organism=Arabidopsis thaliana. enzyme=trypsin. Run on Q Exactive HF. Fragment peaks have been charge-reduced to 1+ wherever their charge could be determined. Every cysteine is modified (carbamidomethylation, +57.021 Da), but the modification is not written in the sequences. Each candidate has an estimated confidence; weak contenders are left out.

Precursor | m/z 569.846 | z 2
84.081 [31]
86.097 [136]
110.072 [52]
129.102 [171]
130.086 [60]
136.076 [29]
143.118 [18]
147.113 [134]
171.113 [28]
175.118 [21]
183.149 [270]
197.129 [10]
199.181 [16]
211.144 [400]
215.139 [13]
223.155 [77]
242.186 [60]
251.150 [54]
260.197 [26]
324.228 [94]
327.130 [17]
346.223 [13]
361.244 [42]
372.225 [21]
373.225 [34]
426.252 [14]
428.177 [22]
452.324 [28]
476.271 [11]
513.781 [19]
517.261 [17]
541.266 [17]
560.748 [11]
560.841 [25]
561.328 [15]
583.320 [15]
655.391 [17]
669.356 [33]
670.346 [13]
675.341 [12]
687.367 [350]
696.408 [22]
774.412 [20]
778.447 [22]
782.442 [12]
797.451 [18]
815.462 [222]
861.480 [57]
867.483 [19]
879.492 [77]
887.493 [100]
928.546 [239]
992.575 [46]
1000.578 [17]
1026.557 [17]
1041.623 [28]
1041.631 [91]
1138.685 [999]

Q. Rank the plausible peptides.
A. PLIKPNDTIK
Probability: 99%

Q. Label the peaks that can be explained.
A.
- y1+ +K, 147.113
- y2+ +I, 260.197
- y3+ +T, 361.244
- y4+ +D, 476.271
- y6+ +PN, 687.367
- y7+ +K, 815.462
- y8+ +I, 928.546
- y9+ +L, 1041.631
- b2+ +PL, 211.144
- b3+ +I, 324.228
- b4+ +K, 452.324
- b7+ +PND, 778.447
- b8+ +T, 879.492
- b9+ +I, 992.575
- y1-H2O+, 129.102
- y1-NH3+, 130.086
- y2-H2O+, 242.186
- y6-H2O+, 669.356
- y6-NH3+, 670.346
- y7-H2O+, 797.451
- b8-H2O+, 861.480
- a2+, 183.149
- p-H2O++, 560.841
- p-NH3++, 561.328
- p+, 1138.685
- TI-H2O internal, 197.129
- TI internal, 215.139
- PND internal, 327.130
- PNDT internal, 428.177
- immonium K-NH3, 84.081
- immonium L/I, 86.097